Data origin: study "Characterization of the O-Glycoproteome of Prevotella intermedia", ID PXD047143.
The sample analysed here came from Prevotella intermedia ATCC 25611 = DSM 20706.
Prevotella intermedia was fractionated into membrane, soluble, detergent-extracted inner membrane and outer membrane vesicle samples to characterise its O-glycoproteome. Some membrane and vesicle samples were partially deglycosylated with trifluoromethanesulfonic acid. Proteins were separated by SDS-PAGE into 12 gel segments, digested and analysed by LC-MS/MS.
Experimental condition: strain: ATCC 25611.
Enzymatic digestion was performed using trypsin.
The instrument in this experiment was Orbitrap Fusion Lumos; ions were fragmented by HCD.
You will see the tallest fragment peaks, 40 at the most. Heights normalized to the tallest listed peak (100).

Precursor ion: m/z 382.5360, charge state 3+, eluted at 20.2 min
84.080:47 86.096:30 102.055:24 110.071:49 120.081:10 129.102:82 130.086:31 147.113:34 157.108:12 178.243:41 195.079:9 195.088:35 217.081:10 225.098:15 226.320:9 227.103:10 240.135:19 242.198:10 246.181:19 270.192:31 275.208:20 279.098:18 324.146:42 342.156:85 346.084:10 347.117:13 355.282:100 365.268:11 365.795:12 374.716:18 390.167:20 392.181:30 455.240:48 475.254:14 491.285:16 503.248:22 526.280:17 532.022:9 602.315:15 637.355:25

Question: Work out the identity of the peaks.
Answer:
147.11	y1
275.21	y2
491.29	y4
195.09	b2
342.16	b3
455.24	b4
526.28	b5
129.10	y1-H2O
130.09	y1-NH3
602.32	y5-H2O
324.15	b3-H2O
217.08	internal ES
84.08	imm K-NH3
86.10	imm L/I
102.06	imm E
110.07	imm H
120.08	imm F

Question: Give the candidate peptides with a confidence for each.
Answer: HGFLAESEKK
Certainty: 99%

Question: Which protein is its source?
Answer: Fructose-1,6-bisphosphatase class 3 (fbp, A0A2D3L4N5), residues 656 to 665.

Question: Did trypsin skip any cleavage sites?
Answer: The missed-cleavage count is 1, with no cut after K9.

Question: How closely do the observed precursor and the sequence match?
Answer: Using the theoretical m/z of 382.5365, one obtains an error of -1.3 ppm.